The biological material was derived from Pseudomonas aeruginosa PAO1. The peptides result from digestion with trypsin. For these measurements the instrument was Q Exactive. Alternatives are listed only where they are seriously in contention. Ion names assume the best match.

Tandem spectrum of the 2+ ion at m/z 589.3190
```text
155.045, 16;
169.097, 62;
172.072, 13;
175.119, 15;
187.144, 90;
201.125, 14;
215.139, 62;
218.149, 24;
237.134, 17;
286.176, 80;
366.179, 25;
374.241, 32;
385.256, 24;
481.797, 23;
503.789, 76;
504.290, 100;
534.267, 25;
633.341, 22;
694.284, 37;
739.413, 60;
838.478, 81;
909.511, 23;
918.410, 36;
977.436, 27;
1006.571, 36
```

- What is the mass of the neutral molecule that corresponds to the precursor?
  The calculation (m/z − 1.00728) × 2 returns 1176.623 Da.

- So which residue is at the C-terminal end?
  It is lysine (K).

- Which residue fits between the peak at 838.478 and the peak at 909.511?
  Between the peaks lies a gap of 71.033, matching alanine (A), for which the residue mass is 71.037.

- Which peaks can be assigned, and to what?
  y(3) +LNK 374.241, y(6) +EHV 739.413, y(7) +V 838.478, y(8) +A 909.511, y(9) +P 1006.571, y(9)^2 503.789, b(2) +GN 172.072, b(2)-NH3 155.045, int. VEH 366.179, int. PAVEH 534.267, int. PAVEHV 633.341

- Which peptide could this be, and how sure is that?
  GNPAVEHVLNK
Probability: 99%

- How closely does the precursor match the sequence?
  The theoretical value, m/z 589.3198, yields a relative error of -1.4 ppm.